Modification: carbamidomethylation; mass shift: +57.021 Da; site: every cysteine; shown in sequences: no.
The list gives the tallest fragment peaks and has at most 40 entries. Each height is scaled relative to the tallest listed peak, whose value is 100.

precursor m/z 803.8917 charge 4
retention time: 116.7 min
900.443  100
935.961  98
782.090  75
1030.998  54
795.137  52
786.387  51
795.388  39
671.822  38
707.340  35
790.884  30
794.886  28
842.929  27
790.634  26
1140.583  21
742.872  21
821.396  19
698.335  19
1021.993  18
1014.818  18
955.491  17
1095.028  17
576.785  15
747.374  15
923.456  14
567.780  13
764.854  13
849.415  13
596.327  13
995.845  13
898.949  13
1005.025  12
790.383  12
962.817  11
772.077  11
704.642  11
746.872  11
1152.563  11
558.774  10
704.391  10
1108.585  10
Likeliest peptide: AVTLHDQGTTQW(kyn)ADLSSQFYLREEDIGK
Conf.: 40%
Other possibilities: something unlisted 60%
Fragment ions: 742.87 = y12 2+, 786.39 = y13 2+, 842.93 = y14 2+, 900.44 = y15 2+, 935.96 = y16 2+, 1031.00 = y17 2+, 1095.03 = y18 2+, 1014.82 = y26 3+, 923.46 = b9, 1152.56 = b11, 576.79 = b11 2+, 671.82 = b12 2+, 707.34 = b13 2+, 764.85 = b14 2+, 821.40 = b15 2+, 1021.99 = y17-H2O 2+, 747.37 = b7-H2O, 567.78 = b11-H2O 2+, 698.34 = b13-H2O 2+

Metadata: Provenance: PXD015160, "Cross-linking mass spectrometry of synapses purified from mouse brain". The sample under study is from Mus musculus. Recorded for this sample: material: hippocampal synaptosomes; treatment: DSSO cross-linking. Protease used: trypsin. How were the spectra acquired? On LTQ Orbitrap, using CID.